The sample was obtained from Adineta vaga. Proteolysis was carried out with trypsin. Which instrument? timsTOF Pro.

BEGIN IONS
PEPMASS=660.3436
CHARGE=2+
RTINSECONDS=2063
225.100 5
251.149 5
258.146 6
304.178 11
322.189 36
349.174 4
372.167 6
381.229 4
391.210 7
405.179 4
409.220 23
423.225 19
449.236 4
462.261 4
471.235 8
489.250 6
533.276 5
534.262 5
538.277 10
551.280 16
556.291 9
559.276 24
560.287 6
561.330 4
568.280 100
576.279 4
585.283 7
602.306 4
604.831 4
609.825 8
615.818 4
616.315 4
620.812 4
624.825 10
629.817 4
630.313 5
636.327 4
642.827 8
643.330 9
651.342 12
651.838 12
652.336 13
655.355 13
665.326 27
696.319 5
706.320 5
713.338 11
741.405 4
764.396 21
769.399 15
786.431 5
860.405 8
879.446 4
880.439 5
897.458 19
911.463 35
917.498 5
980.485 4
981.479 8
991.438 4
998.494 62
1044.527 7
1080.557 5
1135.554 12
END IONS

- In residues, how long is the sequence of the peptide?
  It contains 11 residues.

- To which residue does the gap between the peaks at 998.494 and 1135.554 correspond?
  The residue matching the gap of 137.060 is histidine (H), residue mass 137.059.

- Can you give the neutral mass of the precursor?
  1318.673 Da, obtained as 2 × (m/z − 1.00728).

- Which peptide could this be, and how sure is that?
  ALHSFVNQFEK
Assignment confidence: 0.99

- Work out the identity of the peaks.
  - y3, 423.225
- y4, 551.280
- y5, 665.326
- y6, 764.396
- y7, 911.463
- y8, 998.494
- y9, 1135.554
- y9(2+), 568.280
- y10(2+), 624.825
- b3, 322.189
- b4, 409.220
- b5, 556.291
- b6, 655.355
- b7, 769.399
- b8, 897.458
- b8(2+), 449.236
- b9, 1044.527
- y2-H2O, 258.146
- y4-H2O, 533.276
- y4-NH3, 534.262
- y8-H2O, 980.485
- y9-H2O(2+), 559.276
- y10-H2O(2+), 615.818
- y10-NH3(2+), 616.315
- b3-H2O, 304.178
- b4-H2O, 391.210
- b5-H2O, 538.277
- b8-H2O, 879.446
- b8-NH3, 880.439
- a7, 741.405
- precursor-H2O(2+), 651.342
- HS internal, 225.100
- LH internal, 251.149
- HSF internal, 372.167
- QFE internal, 405.179
- HSFV internal, 471.235
- FVNQ internal, 489.250
- precursor-H2O(2+) 13C, 651.838
- precursor-H2O(2+) 13C2, 652.336